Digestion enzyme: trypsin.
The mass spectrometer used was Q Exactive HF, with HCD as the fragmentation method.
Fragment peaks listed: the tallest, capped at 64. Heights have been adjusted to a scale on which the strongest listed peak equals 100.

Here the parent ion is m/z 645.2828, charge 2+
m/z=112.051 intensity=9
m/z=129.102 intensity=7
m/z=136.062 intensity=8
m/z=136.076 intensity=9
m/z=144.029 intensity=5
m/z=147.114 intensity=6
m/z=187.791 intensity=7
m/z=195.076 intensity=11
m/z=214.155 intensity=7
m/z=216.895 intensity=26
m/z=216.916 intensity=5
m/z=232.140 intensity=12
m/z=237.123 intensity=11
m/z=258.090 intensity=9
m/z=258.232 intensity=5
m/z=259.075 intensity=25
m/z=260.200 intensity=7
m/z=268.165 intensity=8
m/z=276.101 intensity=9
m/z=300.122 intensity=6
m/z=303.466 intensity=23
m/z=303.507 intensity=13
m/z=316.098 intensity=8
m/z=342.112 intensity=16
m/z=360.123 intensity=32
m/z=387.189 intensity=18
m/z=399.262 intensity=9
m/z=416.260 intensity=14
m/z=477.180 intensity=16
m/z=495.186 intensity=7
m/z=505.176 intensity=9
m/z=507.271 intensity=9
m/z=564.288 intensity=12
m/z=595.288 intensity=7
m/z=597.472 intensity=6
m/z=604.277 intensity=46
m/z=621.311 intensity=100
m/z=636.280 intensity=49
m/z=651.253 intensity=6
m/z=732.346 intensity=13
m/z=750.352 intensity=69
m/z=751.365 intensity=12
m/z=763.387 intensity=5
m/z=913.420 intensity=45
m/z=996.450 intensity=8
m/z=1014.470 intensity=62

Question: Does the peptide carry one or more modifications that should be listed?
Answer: Yes. Mods: oxidation on M2.

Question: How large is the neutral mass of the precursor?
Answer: Applying (m/z − 1.00728) × 2 yields 1288.551 Da.

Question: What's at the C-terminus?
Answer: Arginine [R].

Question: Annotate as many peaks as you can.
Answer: 232.140 -> y_2 +GR, 507.271 -> y_4 +FQ, 564.288 -> y_5 +G, 621.311 -> y_6 +G, 750.352 -> y_7 +E, 913.420 -> y_8 +Y, 1014.470 -> y_9 +T, 276.101 -> b_2 +QM(+15.99), 604.277 -> y_6-NH3, 732.346 -> y_7-H2O, 996.450 -> y_9-H2O, 258.090 -> b_2-H2O, 259.075 -> b_2-NH3, 360.123 -> b_3-NH3, 651.253 -> b_5-H2O, 636.280 -> precursor-H2O++, 136.076 -> immonium Y

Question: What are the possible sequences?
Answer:
1. QM(+15.99)TYEGGFQGR | 0.99

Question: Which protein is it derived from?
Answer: Protein farnesyltransferase subunit beta (Fntb, Q9VEV7), residues 271 to 281.

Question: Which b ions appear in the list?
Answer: b2.